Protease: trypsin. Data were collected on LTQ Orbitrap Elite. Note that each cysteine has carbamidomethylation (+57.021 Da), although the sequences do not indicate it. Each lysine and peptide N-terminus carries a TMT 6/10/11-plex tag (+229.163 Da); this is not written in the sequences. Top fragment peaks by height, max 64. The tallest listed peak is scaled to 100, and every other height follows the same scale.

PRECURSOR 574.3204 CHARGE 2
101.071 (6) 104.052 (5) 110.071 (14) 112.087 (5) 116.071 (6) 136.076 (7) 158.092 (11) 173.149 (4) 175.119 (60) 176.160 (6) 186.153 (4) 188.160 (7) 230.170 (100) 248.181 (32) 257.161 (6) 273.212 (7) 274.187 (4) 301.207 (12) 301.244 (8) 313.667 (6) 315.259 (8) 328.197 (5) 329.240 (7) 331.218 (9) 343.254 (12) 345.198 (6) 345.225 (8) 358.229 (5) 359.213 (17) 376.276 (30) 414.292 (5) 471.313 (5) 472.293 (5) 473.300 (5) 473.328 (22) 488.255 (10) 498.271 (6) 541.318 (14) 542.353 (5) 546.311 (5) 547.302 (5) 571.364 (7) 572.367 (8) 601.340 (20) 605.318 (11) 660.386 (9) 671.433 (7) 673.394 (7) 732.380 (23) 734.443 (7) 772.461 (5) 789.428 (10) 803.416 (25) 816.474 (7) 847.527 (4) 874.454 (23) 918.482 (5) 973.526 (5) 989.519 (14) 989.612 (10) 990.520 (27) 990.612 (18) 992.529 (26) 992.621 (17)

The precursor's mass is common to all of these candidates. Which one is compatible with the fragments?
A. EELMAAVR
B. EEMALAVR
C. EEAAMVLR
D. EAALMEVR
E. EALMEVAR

A. Looking at matched b and y ions, we get 13 for A, 10 for B, 6 for C, 6 for D and 7 for E.

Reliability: near certain
Fragment annotation: 104.052 -> immonium M; 112.087 -> immonium R-NH3; 158.092 -> y1-NH3; 175.119 -> y1; 230.170 -> intact tag; 257.161 -> y2-NH3; 274.187 -> y2; 328.197 -> y3-NH3; 331.218 -> a1; 345.225 -> y3; 359.213 -> b1; 488.255 -> b2; 547.302 -> y5; 601.340 -> b3; 660.386 -> y6; 732.380 -> b4; 789.428 -> y7; 803.416 -> b5; 874.454 -> b6; 973.526 -> b7